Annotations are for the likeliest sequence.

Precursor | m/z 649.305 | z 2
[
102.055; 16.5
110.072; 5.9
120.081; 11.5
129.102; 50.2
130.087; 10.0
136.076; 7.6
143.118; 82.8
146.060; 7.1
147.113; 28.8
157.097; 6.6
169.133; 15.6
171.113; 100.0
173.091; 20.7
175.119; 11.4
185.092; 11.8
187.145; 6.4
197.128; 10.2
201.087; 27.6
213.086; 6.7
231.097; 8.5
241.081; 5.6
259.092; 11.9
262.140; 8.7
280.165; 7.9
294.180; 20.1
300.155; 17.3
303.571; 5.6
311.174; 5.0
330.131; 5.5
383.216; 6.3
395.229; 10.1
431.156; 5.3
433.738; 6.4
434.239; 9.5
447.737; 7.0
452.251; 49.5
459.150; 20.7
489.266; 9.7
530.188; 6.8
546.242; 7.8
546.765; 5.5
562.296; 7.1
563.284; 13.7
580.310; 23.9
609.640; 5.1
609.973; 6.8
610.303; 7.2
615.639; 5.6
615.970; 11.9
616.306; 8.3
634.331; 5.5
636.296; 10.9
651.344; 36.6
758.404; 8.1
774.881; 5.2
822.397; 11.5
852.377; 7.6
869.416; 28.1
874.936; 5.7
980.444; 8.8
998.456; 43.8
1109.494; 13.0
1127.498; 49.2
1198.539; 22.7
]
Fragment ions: imm. E (102.055) | imm. F (120.081) | y1-H2O+ (129.102) | y1-NH3+ (130.087) | a2+ (143.118) | y1+ (147.113) | b2+ (171.113) | int. AE-CO (173.091) | int. AE (201.087) | int. EE-CO (231.097) | int. EE-H2O (241.081) | int. EE (259.092) | y2+ (294.180) | b3+ (300.155) | int. AEE (330.131) | y3+ (395.229) | y4-H2O+ (434.239) | y4+ (452.251) | y5-H2O+ (562.296) | y5-NH3+ (563.284) | y5+ (580.310) | y6+ (651.344) | y7+ (869.416) | y8-H2O+ (980.444) | y8+ (998.456) | y9-H2O+ (1109.494) | y9+ (1127.498) | y10+ (1198.539)
First choice: VAEEW[Dioxidation]AQGTFK, 0.90
Modified residues: dioxidation on W5; Monoisotopic mass: 1296.5986 Da; Intensity explained: 72%; Protein match: Argininosuccinate lyase (ASL, Q3SZJ0); Neutral mass: 1296.595 Da; Order not fixed by the main ion series: none

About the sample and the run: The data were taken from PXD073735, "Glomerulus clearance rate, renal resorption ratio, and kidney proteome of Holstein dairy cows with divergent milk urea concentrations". The sample derives from Bos taurus. Recorded for this sample: strain: German Holstein; material: kidney cortex and medulla; medium: total mixed ration, 15% crude protein. The digest was prepared with trypsin. The measurements were made on Q Exactive HF.